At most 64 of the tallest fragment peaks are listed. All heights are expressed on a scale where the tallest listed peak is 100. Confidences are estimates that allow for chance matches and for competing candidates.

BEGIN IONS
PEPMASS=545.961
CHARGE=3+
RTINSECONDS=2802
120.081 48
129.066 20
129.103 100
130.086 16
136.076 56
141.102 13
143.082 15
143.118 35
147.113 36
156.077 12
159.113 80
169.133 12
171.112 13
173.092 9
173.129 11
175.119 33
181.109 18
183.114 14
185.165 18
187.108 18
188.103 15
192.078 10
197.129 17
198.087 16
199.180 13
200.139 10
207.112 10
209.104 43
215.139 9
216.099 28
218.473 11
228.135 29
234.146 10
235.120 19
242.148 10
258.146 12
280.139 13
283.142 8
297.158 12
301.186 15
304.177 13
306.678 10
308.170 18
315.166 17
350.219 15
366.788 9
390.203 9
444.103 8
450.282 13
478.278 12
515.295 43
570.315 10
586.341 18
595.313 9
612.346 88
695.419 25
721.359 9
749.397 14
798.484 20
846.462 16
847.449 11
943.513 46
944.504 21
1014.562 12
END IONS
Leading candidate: NTVVAHAPPHPPVRGS
ID confidence: near certain
Mods: none
Monoisotopic mass: 1634.8641 Da
Bond coverage: 8 of 15
Cleavage: one end was not made by the enzyme
Order taken from the database: N1-T2, V4-H6, P12-S16
Identified fragments: 515.295 -> y5; 612.346 -> y6 +P; 306.678 -> y6 2+; 749.397 -> y7 +H; 846.462 -> y8 +P; 943.513 -> y9 +P; 1014.562 -> y10 +A; 216.099 -> b2 +NT; 315.166 -> b3 +V; 595.313 -> y6-NH3; 198.087 -> b2-H2O; 297.158 -> b3-H2O; 188.103 -> a2; 280.139 -> internal-AHA; 308.170 -> internal-VAH; 450.282 -> internal-PPVR

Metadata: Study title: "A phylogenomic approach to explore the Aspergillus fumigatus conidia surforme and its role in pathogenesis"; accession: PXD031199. The sample: material: conidial surface peptides (trypsin shaving); medium: potato dextrose agar. Cleaved with trypsin. Acquisition instrument: Q Exactive HF.